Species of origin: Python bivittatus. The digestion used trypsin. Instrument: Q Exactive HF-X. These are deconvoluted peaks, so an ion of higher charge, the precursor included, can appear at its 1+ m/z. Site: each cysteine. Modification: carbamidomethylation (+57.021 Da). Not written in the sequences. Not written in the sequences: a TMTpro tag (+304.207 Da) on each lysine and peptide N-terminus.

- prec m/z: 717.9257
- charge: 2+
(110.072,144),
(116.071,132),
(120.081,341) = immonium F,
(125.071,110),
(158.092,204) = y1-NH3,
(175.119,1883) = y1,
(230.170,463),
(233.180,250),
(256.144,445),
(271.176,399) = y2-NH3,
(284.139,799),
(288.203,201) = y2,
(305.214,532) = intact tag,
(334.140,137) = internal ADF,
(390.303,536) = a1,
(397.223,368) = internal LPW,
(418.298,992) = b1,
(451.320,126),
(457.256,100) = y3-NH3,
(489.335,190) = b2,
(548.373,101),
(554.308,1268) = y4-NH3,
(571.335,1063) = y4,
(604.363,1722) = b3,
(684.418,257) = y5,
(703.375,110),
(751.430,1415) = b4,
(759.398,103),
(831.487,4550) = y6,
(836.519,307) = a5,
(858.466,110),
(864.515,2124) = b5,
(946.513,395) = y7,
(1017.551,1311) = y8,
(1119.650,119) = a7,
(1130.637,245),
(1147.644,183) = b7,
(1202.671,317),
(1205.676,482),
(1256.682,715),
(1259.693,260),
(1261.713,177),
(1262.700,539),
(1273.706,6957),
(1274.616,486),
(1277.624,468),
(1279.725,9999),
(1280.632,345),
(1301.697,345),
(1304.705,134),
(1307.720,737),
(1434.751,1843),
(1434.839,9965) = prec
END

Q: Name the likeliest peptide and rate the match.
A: IADFLPWIR, probability 0.99

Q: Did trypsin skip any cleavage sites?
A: Zero missed sites.

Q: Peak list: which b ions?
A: b1, b2, b3, b4, b5 and b7.

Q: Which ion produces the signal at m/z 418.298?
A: m/z 418.298 is b1: the first residue (I), charge 1+.